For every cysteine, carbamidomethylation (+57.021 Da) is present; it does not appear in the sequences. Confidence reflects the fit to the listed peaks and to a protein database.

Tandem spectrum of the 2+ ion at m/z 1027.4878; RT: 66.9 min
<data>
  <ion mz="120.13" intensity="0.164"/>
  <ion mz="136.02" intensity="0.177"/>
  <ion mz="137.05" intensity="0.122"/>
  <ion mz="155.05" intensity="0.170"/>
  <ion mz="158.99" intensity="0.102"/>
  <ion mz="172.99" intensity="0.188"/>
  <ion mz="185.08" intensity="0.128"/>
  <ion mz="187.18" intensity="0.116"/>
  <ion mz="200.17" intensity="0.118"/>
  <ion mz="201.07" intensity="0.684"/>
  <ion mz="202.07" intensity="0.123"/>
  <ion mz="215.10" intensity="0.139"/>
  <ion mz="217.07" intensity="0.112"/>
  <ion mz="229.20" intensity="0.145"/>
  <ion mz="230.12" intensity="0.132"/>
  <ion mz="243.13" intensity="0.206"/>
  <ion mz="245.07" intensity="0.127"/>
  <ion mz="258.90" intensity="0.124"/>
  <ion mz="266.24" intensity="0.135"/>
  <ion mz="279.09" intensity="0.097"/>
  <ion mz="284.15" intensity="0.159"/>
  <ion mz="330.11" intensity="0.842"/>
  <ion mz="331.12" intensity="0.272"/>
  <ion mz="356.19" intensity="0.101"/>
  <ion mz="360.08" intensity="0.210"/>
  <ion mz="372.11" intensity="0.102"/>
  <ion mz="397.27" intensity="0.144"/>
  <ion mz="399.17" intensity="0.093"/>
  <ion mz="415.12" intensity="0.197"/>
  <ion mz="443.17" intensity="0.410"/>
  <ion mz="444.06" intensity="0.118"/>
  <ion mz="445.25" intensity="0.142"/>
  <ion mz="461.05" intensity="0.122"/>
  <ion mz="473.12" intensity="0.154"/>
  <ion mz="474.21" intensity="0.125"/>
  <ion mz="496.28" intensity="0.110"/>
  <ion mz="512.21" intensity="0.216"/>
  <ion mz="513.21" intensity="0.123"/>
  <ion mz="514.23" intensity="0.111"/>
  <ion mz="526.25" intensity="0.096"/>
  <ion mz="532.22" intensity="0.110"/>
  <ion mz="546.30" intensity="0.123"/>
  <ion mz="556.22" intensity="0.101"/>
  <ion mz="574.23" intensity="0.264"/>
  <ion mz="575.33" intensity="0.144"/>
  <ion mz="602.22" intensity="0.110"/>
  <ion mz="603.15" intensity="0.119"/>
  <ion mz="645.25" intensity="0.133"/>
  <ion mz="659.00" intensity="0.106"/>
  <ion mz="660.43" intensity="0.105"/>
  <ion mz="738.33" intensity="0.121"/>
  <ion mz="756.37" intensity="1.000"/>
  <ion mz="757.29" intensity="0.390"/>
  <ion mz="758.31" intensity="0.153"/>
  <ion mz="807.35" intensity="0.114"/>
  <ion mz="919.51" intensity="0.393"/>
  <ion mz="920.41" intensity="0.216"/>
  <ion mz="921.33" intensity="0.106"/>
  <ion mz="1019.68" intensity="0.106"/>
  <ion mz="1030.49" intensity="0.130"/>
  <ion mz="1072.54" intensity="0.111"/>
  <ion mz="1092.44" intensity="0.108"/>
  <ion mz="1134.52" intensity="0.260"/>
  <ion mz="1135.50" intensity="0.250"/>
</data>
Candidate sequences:
* AEEIMAQFSQYPFDLEK(+8.01) 0.99
Modified residues: a heavy SILAC label on K17; Calculated monoisotopic mass: 2052.9594 Da; Matched intensity: 54%; Bonds covered: 12 of 16; Residues whose order the peaks leave open: A1-E2, Q7-F8, S9-Q10, P12-F13
Fragment matches: 756.37 = y6; 330.11 = b3; 201.07 = b2; 443.17 = b4; 919.51 = y7; 757.29 = y6 iso1; 574.23 = b5; 1134.52 = y9; 512.21 = y4; 415.12 = a4; 172.99 = a2; 136.02 = Y immonium; 155.05 = y1; 120.13 = F immonium; 284.15 = y2; 397.27 = y3; 645.25 = b6; 1030.49 = y8-NH3; 546.30 = a5; 738.33 = y6-H2O; 444.06 = b4 iso1; 556.22 = b5-H2O

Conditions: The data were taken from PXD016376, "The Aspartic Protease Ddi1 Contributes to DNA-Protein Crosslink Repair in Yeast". This sample is of Saccharomyces cerevisiae origin. Sample details: material: chromatin fraction. The proteins were cleaved with trypsin. Acquisition details: instrument Orbitrap Fusion, fragmentation HCD. Fragments were measured at unit resolution, so match them within 0.5 m/z.